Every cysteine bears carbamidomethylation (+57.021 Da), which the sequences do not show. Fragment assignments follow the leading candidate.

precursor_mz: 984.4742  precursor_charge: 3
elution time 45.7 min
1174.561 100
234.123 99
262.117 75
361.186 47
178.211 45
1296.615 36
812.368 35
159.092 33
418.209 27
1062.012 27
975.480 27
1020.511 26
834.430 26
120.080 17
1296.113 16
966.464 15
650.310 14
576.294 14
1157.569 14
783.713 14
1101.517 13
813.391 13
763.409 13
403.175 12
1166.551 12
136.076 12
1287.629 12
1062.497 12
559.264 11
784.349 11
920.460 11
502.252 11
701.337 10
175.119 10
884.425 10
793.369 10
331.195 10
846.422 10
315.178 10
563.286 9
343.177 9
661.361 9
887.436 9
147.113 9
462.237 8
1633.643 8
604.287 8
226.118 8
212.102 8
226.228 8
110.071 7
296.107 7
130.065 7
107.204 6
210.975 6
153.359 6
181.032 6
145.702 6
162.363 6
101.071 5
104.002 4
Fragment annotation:
m/z 147.11: y1
m/z 462.24: y3
m/z 563.29: y4
m/z 650.31: y5
m/z 763.41: y6
m/z 834.43: y7
m/z 1020.51: y8
m/z 1157.57: y9
m/z 1062.01: y18++
m/z 1174.56: y20++
m/z 1296.11: y22++
m/z 262.12: b2
m/z 361.19: b3
m/z 418.21: b4
m/z 604.29: b5
m/z 701.34: b6
m/z 966.46: b17++
m/z 130.07: y2-NH3++
m/z 502.25: y8-NH3++
m/z 343.18: b3-H2O
m/z 812.37: b7-NH3
m/z 234.12: a2
m/z 576.29: a5
m/z 212.10: internal-PN
m/z 226.12: internal-PQ
m/z 559.26: internal-WPQF
m/z 101.07: immonium Q
m/z 110.07: immonium H
m/z 120.08: immonium F
m/z 159.09: immonium W
m/z 1062.50: y18++ M+1
m/z 1296.62: y22++ M+1
Sequence: NFVGWPQFSSHQPNPAHWALSTWEK
Match confidence: 99%
Also possible: none in contention
Modifications: none
Chemical formula: C139H187N37O36
Calculated mass: 2950.3939 Da
Precursor error: +2.3 ppm
Matched intensity: 70%
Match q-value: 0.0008
Precursor neutral mass: 2950.401 Da
Residues the ladder does not order: N1-F2, F8-A16, W23-E24

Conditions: Sample details: run type: standard; material: synthetic tryptic peptide pool. For these measurements the instrument was Orbitrap Fusion ETD and fragmentation was done by HCD. These are synthetic peptides, not a digest.